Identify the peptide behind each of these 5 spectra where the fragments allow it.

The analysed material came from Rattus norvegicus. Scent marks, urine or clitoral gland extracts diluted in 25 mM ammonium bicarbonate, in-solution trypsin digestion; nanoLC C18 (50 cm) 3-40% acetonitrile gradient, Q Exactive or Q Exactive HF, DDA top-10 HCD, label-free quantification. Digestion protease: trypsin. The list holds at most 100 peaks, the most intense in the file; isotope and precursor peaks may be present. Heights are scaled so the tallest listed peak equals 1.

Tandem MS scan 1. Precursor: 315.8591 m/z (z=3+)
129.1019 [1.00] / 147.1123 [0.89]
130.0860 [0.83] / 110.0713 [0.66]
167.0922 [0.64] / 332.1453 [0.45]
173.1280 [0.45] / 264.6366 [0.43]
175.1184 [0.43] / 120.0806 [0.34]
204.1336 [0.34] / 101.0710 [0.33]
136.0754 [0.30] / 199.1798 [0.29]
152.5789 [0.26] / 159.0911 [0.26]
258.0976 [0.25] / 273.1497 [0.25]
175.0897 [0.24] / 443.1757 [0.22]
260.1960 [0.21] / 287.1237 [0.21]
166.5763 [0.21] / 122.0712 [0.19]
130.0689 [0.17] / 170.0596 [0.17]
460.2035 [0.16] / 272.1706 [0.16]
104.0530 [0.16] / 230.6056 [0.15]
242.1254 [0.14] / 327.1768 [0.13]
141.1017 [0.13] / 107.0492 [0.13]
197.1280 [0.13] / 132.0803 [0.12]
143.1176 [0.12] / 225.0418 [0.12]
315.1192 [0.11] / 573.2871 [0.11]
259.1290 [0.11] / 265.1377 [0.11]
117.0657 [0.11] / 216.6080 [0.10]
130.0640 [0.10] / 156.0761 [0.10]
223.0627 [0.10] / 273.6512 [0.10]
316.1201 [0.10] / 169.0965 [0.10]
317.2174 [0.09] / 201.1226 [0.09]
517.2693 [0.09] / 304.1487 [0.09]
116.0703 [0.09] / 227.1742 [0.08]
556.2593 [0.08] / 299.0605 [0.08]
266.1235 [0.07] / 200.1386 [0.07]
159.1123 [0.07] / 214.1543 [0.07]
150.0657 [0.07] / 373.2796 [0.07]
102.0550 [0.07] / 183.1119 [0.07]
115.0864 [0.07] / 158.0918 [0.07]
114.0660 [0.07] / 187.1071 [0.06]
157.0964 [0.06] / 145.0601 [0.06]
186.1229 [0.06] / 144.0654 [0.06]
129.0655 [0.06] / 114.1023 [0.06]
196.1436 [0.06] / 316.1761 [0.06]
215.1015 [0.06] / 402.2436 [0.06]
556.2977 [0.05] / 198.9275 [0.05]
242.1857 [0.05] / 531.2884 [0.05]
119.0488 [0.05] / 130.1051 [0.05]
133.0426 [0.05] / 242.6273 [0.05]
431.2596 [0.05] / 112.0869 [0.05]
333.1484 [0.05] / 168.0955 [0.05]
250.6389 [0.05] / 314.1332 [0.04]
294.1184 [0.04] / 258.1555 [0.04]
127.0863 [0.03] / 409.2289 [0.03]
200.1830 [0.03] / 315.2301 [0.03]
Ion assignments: {"147.1123": "y1", "260.1960": "y2", "373.2796": "y3", "332.1453": "b2", "166.5763": "b2^2+", "460.2035": "b3", "230.6056": "b3^2+", "573.2871": "b4", "129.1019": "y1-18", "130.0860": "y1-17", "242.1857": "y2-18", "314.1332": "b2-18", "443.1757": "b3-17", "556.2593": "b4-17", "167.0922": "a1", "304.1487": "a2", "101.0710": "immonium Q", "110.0713": "immonium H", "168.0955": "a1 isotope", "333.1484": "b2 isotope"}
Top hit: [Carbamidomethyl]-HHQIIIK
Confidence in the match: 0.25
Lower-ranked matches: HH[Carbamidomethyl]QIIIK (prob. 0.15); H[Carbamidomethyl]HQIIIK (prob. 0.10); other (prob. 0.50)
The peaks do not settle the modification site.

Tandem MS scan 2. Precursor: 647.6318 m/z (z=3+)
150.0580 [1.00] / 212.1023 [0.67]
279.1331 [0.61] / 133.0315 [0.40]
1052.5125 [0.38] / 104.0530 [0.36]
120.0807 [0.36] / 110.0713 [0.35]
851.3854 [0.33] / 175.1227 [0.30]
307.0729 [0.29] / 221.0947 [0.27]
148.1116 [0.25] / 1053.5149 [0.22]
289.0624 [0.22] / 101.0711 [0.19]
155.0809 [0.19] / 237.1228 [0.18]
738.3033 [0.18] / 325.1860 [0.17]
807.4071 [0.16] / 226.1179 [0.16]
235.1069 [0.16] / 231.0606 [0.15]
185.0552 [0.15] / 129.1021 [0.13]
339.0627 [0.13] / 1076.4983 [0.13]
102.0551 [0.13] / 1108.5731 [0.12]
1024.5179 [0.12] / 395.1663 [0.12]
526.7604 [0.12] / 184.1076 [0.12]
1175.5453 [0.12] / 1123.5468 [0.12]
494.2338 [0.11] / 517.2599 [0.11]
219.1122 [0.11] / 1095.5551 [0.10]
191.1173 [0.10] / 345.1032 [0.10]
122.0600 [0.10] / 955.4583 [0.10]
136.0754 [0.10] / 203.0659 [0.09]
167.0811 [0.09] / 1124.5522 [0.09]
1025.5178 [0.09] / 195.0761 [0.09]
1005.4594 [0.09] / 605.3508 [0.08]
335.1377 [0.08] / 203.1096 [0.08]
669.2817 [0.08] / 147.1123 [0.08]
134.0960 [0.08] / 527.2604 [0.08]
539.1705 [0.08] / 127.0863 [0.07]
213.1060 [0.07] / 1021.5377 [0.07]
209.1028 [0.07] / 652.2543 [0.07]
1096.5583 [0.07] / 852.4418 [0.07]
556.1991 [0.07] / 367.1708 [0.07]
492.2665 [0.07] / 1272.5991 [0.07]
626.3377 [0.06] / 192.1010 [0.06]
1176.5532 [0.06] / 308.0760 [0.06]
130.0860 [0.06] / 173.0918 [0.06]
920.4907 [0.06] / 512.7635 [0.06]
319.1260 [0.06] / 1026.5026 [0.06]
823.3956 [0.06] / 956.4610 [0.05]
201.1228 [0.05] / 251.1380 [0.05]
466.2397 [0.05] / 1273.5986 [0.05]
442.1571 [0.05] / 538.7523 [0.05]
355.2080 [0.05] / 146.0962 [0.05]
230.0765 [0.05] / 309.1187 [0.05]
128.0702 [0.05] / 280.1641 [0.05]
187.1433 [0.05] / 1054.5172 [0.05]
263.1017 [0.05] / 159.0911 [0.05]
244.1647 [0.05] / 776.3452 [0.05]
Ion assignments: {"150.0580": "y1", "221.0947": "y2", "1175.5453": "y10", "1272.5991": "y11", "231.0606": "b2", "345.1032": "b3", "442.1571": "b4", "556.1991": "b5", "669.2817": "b6", "539.1705": "b5-17", "652.2543": "b6-17", "203.0659": "a2", "325.1860": "int PNL", "626.3377": "int PPFQR", "101.0711": "immonium Q", "102.0551": "immonium E", "104.0530": "immonium M", "120.0807": "immonium F", "1176.5532": "y10 isotope", "1273.5986": "y11 isotope"}
Top hit: DDNPNLPPFQRPEAEAM
Confidence in the match: 0.99
Modified residues: none | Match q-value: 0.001 | Species: Rattus norvegicus

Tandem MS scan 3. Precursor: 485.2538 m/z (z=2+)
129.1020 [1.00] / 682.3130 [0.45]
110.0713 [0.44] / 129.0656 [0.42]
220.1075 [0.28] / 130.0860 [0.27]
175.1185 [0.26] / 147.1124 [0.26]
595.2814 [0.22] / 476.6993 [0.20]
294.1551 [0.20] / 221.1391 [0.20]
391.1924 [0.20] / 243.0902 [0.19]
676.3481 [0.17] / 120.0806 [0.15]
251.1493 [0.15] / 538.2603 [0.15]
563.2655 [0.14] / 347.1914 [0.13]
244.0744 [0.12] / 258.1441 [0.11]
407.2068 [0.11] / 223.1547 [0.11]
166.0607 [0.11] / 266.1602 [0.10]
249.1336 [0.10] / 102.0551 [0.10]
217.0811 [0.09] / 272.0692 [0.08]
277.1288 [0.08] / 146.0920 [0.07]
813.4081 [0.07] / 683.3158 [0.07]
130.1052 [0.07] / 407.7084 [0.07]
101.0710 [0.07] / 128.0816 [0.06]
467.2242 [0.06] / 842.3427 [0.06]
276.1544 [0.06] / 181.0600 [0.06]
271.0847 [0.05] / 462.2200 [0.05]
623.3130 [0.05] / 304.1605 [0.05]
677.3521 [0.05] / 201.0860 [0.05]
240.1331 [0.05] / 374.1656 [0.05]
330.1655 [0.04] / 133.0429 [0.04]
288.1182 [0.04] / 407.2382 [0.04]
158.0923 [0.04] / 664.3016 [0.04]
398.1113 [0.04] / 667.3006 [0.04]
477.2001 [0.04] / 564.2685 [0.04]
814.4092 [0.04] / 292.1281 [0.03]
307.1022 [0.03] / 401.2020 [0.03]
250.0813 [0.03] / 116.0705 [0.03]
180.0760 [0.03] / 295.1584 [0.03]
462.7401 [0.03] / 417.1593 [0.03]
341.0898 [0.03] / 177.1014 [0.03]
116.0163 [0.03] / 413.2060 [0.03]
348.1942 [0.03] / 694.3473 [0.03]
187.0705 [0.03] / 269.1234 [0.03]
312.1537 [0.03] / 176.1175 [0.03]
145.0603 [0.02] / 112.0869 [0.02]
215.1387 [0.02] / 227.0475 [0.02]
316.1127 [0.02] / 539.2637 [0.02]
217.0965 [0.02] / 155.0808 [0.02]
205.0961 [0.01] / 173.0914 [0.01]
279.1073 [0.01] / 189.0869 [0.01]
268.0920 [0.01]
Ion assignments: {"147.1124": "y1", "276.1544": "y2", "347.1914": "y3", "462.2200": "y4", "563.2655": "y5", "676.3481": "y6", "813.4081": "y7", "407.2068": "y7^2+", "294.1551": "b2", "407.2382": "b3", "623.3130": "b5", "694.3473": "b6", "130.0860": "y1-17", "258.1441": "y2-18", "330.1655": "y3-17", "129.1020": "a1", "266.1602": "a2", "288.1182": "int TDA", "316.1127": "int DAE", "401.2020": "int LTDA", "417.1593": "int TDAE", "467.2242": "int HLTD", "102.0551": "immonium E", "110.0713": "immonium H", "130.1052": "a1 isotope", "295.1584": "b2 isotope", "348.1942": "y3 isotope", "407.7084": "y7^2+ isotope", "564.2685": "y5 isotope", "677.3521": "y6 isotope", "814.4092": "y7 isotope"}
Top hit: [Carbamidomethyl]-VHLTDAEK
Confidence in the match: 0.90
Modified residues: carbamidomethylation on the N-terminus | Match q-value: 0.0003

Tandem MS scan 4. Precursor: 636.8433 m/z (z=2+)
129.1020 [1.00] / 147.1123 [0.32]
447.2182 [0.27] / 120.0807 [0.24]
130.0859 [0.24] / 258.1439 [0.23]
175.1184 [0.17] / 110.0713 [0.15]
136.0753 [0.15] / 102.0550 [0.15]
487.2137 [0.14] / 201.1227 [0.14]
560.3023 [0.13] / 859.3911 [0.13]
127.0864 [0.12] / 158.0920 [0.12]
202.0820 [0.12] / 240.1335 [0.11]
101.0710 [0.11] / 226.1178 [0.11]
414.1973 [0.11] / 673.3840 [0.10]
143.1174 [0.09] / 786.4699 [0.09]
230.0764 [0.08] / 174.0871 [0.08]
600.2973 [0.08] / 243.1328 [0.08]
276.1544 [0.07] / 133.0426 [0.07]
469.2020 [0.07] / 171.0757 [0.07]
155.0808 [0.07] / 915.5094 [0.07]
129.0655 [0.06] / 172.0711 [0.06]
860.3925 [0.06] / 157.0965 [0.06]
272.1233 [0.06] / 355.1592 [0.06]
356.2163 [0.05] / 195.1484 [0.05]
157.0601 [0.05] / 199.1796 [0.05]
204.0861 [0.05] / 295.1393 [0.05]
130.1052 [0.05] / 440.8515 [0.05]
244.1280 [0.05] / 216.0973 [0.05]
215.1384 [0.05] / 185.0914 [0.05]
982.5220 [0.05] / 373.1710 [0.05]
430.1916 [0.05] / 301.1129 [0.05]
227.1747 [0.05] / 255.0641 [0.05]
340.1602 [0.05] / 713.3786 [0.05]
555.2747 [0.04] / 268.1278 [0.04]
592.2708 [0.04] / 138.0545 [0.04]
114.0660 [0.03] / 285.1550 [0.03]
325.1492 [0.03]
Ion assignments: {"147.1123": "y1", "276.1544": "y2", "447.2182": "y4", "560.3023": "y5", "673.3840": "y6", "786.4699": "y7", "915.5094": "y8", "230.0764": "b2", "487.2137": "b4", "600.2973": "b5", "713.3786": "b6", "129.1020": "y1-18", "130.0859": "y1-17", "258.1439": "y2-18", "373.1710": "y3-17", "430.1916": "y4-17", "340.1602": "b3-18", "469.2020": "b4-18", "555.2747": "b10-17^2+", "202.0820": "a2", "285.1550": "int IGN", "301.1129": "int GNE", "356.2163": "int ELL", "414.1973": "int IGNE", "102.0550": "immonium E", "130.1052": "y1-18 isotope"}
Top hit: [Carbamidomethyl]-GDKELLIGNEK
Confidence in the match: 0.70
Lower-ranked matches: GD[Carbamidomethyl]KELLIGNEK (prob. 0.05); other (prob. 0.25)
The peaks do not settle the modification site.

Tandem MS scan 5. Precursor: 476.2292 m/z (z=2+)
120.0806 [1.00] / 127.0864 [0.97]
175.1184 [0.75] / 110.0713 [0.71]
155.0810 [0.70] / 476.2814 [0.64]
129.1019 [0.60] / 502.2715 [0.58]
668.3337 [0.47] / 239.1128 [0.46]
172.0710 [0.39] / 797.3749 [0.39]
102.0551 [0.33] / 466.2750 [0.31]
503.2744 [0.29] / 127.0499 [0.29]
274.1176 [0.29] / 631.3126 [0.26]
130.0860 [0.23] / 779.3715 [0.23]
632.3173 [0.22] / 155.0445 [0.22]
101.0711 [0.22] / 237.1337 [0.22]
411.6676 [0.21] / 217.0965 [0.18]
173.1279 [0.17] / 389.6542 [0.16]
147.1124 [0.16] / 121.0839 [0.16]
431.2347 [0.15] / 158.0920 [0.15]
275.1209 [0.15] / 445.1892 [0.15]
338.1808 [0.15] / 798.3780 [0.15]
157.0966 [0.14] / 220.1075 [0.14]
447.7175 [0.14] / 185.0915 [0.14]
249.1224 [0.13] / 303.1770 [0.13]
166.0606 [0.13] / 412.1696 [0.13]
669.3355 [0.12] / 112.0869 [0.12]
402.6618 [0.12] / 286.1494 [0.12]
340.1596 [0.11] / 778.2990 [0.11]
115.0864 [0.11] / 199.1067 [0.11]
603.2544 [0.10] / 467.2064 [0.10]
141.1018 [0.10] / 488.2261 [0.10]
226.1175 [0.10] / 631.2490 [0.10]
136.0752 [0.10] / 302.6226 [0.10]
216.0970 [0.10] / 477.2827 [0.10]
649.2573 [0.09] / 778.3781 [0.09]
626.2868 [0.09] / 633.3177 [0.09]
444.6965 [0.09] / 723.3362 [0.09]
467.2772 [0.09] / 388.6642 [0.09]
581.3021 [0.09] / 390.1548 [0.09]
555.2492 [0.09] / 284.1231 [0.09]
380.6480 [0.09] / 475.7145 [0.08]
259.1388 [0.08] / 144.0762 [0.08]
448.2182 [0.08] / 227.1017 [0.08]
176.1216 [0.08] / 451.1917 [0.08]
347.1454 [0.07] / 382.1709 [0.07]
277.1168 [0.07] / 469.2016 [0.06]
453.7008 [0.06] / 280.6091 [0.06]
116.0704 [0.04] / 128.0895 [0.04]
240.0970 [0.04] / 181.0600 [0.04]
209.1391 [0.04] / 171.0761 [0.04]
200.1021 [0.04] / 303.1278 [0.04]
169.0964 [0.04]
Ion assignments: {"175.1184": "y1", "338.1808": "y2", "466.2750": "y3", "581.3021": "y4", "668.3337": "y5", "797.3749": "y6", "447.7175": "y7^2+", "155.0810": "b2", "284.1231": "b3", "158.0920": "y1-17", "779.3715": "y6-18", "127.0864": "a2", "102.0551": "immonium E", "112.0869": "immonium R-17", "136.0752": "immonium Y", "128.0895": "a2 isotope", "176.1216": "y1 isotope", "448.2182": "y7^2+ isotope", "467.2772": "y3 isotope", "669.3355": "y5 isotope", "798.3780": "y6 isotope"}
Top hit: GPESDKYR
Confidence in the match: 0.99
Modified residues: none | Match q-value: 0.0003 | Species: Rattus norvegicus